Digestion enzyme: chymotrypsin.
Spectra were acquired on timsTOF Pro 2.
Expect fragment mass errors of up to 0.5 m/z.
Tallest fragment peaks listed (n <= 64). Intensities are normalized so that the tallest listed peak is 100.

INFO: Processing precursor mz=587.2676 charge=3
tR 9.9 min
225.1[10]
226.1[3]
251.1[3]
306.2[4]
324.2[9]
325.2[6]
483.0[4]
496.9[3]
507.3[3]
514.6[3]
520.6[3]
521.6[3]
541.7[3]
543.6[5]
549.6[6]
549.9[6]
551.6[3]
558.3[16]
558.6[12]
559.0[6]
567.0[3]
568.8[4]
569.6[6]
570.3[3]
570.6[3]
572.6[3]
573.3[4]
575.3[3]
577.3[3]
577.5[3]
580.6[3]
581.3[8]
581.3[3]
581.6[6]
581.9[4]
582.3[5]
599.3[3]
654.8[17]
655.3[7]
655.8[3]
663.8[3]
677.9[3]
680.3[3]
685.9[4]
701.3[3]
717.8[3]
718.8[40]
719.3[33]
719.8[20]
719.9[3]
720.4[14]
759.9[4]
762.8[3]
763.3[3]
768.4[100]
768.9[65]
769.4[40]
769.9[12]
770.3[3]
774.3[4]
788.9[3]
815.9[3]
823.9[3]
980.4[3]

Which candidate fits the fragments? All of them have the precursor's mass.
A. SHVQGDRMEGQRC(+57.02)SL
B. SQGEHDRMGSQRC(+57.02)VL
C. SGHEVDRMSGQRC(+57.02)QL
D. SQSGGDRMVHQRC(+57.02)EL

A - SHVQGDRMEGQRC(+57.02)SL. Compare the matched b and y ions: 12 for A, 3 for B, 0 for C and 2 for D.

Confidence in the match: almost certain
Labelled peaks:
ion	m/z
b(2)	225.1
b(3)-18	306.2
b(3)	324.2
y(14)^3	558.3
y(9)^2	568.8
y(11)^2	654.8
y(12)^2	718.8
y(13)^2	768.4
y(8)	980.4